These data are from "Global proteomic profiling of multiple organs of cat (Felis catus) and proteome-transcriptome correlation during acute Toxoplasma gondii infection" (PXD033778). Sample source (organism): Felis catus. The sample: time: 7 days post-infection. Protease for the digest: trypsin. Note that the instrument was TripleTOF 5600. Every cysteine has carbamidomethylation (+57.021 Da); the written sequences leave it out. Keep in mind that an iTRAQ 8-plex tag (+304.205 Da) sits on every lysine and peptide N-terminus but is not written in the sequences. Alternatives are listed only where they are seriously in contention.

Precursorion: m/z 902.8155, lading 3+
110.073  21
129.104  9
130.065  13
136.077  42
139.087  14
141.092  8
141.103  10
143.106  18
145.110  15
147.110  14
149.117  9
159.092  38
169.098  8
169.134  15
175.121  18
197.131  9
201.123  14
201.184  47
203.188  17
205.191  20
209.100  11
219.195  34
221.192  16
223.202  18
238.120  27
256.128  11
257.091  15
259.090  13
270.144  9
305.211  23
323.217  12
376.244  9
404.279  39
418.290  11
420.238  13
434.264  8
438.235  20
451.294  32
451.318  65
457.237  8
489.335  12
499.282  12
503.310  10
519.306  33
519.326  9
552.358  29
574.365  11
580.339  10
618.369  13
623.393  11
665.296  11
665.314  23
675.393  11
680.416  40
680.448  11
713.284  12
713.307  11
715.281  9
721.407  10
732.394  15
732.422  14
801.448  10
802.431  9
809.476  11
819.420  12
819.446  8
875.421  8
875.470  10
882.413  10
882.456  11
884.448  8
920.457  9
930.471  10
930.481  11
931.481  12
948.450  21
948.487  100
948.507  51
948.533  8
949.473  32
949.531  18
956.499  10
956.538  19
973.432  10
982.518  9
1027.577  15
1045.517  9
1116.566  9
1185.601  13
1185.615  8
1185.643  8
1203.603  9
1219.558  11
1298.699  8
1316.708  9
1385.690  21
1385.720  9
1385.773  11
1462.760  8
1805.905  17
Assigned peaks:
| m/z | ion |
|---|---|
| 451.32 | y1 +K |
| 552.36 | y2 +T |
| 623.39 | y3 +A |
| 680.42 | y4 +G |
| 809.48 | y5 +E |
| 956.54 | y6 +F |
| 1027.58 | y7 +A |
| 404.28 | b1 +V |
| 519.31 | b2 +D |
| 618.37 | b3 +V |
| 675.39 | b4 +G |
| 732.42 | b5 +G |
| 819.45 | b6 +S |
| 948.49 | b7 +E |
| 1116.57 | b9 +PA |
| 1203.60 | b10 +S |
| 1316.71 | b11 +L |
| 801.45 | b6-H2O |
| 930.48 | b7-H2O |
| 1185.60 | b10-H2O |
| 1298.70 | b11-H2O |
| 1385.72 | b12-H2O |
| 256.13 | PAS internal |
| 136.08 | imm. Y |
| 305.21 | cleaved tag |
| 931.48 | b7-H2O M+1 |
Assignment: VDVGGSEPASLSYLAFEGATK
Est. probability: 0.99
Formula: C107[13C]14H192N28[15N]2O39 | Theoretical neutral mass: 2705.4373 Da | Precursor error: -4.7 ppm | Matched intensity: 35% | Backbone bonds with an ion: 17 of 20 | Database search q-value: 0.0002 | Source protein: Ribosomal RNA-processing protein 40 (EXOSC3, A0ABI7WPQ0) | Location: 341-361 | Precursor neutral mass: 2705.425 Da | Residues whose order the peaks leave open: P8-A9, S12-L14